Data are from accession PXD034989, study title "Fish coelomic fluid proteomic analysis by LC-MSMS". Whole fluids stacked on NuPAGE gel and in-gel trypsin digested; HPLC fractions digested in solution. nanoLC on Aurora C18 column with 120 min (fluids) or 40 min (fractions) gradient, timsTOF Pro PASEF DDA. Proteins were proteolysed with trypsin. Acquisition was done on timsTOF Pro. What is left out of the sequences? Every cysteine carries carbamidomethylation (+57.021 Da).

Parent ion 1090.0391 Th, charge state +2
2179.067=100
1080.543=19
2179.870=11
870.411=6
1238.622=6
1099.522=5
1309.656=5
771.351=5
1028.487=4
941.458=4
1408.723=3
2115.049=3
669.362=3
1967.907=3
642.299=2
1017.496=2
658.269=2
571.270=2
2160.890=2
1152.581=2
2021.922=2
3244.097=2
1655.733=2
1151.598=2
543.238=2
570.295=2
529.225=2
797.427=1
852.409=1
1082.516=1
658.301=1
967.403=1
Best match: IVGGDEAEVASAPWQVM[Oxidation]LYK, near certain
Mods: oxidation on M17
Calculated monoisotopic mass: 2178.0667 Da
Precursor error: -1.4 ppm
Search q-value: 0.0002
Source protein: Prothrombin (f2, A0A6P6PRM9)
Protein positions: 361-380
Neutral mass: 2178.064 Da
Identified fragments: 570.295 y4; 669.362 y5; 797.427 y6; 1080.543 y8; 1151.598 y9; 1238.622 y10; 1309.656 y11; 1408.723 y12; 571.270 b6; 642.299 b7; 771.351 b8; 870.411 b9; 941.458 b10; 1028.487 b11; 1099.522 b12; 852.409 b9-H2O; 2179.067 precursor; 658.301 internal PWQVM[Oxidation]